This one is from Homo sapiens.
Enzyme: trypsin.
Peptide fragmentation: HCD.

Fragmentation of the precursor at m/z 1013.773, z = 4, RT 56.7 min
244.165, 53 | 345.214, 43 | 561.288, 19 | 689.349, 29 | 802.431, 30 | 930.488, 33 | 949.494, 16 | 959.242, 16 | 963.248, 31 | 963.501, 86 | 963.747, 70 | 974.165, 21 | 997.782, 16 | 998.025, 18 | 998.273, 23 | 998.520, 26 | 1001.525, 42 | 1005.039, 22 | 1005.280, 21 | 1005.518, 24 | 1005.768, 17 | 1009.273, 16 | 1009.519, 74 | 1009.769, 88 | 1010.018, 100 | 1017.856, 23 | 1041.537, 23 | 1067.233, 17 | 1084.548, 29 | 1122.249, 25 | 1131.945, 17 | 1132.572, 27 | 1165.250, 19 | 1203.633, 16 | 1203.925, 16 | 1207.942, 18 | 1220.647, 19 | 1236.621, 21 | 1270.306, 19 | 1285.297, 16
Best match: TTGPSSEGHPAALVVSKLSLRWALM(+15.99)EGQMAQLQESTPK
Probability correct: 0.85
Lower-ranked matches: none
Modifications: oxidation on M25
Molecular formula: C175H287N49O57S2
Calculated mass: 4051.0507 Da
Share of listed intensity explained: 71%
Protein match: Protein FAM234B (FAM234B, A2RU67)
Position in protein: 563-600
Observed mass: 4051.063 Da
Peaks accounted for: 244.165 y2, 345.214 y3, 561.288 y5, 689.349 y6, 802.431 y7, 930.488 y8, 949.494 y25^3, 963.248 y36^4, 963.501 y36^4+i, 963.747 y36^4+2i, 974.165 b28^3, 1001.525 y9, 1009.273 p-H2O^4, 1009.519 p-NH3^4, 1009.769 p-NH3^4+i, 1010.018 p-NH3^4+2i, 1017.856 b29^3, 1041.537 b30^3, 1132.572 y10, 1203.633 y33^3, 1236.621 b35^3, 1270.306 b36^3